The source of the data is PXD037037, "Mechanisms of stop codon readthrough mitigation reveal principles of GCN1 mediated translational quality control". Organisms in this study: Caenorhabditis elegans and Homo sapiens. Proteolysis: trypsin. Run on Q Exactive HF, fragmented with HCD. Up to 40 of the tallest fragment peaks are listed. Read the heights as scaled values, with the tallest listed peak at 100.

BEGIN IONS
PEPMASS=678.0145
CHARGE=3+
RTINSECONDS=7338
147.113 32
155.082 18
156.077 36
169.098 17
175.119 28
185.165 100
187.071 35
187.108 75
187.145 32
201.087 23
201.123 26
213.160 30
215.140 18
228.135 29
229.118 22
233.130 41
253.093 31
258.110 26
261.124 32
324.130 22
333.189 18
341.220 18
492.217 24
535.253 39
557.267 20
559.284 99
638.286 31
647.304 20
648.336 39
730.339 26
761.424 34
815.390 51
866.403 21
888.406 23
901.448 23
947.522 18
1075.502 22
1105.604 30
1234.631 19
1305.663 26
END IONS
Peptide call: IVQAEGEAESAK(+58.01)LLGEAMK
Estimated confidence: leaning, 75%
Neutral mass: 2031.022 Da
Ion assignments: {"y1": 147.113, "a2": 185.165, "b2": 213.160, "internal AEG": 258.110, "y2-NH3": 261.124, "b3": 341.220, "y5": 535.253, "y6": 648.336, "y7": 761.424, "y17-H2O 2+": 901.448, "y8": 947.522, "y10": 1105.604, "y11": 1234.631, "y12": 1305.663}